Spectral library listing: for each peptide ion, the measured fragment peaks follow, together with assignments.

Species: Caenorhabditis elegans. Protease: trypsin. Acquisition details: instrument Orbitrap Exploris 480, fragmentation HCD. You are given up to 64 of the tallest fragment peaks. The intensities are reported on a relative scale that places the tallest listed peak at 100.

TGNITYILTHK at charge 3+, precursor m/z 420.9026
120.080	65	?
129.102	29	y1-H2O
130.085	12	y1-NH3
131.080	5	a2
136.075	40	imm. Y
143.116	8	?
147.112	23	y1
157.133	7	?
158.091	6	?
159.076	8	b2
171.112	7	?
173.128	5	?
175.085	6	?
175.119	19	?
177.102	19	?
197.127	8	?
199.180	12	?
200.139	25	?
201.123	7	?
205.096	5	?
209.139	30	?
215.139	11	?
227.174	4	?
228.132	15	?
233.165	6	?
235.106	47	?
237.134	55	?
263.101	11	?
266.160	9	y2-H2O
273.117	8	b3
284.170	15	y2
288.201	5	?
290.159	61	?
308.170	100	?
308.213	6	?
312.172	5	?
322.185	5	?
334.185	5	?
349.189	4	?
363.718	19	?
371.205	6	?
385.220	9	y3
388.229	8	?
393.259	25	?
411.727	8	?
416.295	12	?
451.266	7	?
469.233	7	b5-H2O
485.312	5	?
487.249	5	b5
498.302	18	y4
501.310	19	?
521.297	5	?
528.255	12	?
579.359	40	?
581.287	9	?
598.332	5	?
611.384	12	y5
614.399	21	?
615.394	5	?
636.321	11	?
774.449	8	y6
875.485	6	y7
1197.205	5	?
Probability correct: 99%

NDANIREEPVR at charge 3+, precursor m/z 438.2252
120.080	11	?
129.102	42	?
130.085	13	?
136.075	33	?
137.673	11	?
147.112	25	?
155.463	9	?
159.076	17	?
173.128	25	?
175.117	47	y1
183.112	14	?
184.070	17	?
189.086	43	?
201.123	16	?
217.080	25	?
241.018	10	?
267.062	18	?
329.678	63	?
347.777	9	?
371.237	56	y3
389.207	9	?
393.216	38	y6²⁺
398.212	10	?
403.537	10	?
441.735	9	?
449.754	21	y7²⁺
454.748	13	?
498.263	17	y8-NH3²⁺
506.779	100	y8²⁺
512.259	10	?
542.294	99	y9²⁺
547.310	27	?
561.297	23	?
599.805	65	y10²⁺
604.301	22	?
604.800	67	?
648.308	12	?
658.345	61	?
676.358	33	?
713.351	13	?
720.288	11	?
777.402	22	?
851.044	11	?
Probability correct: 99%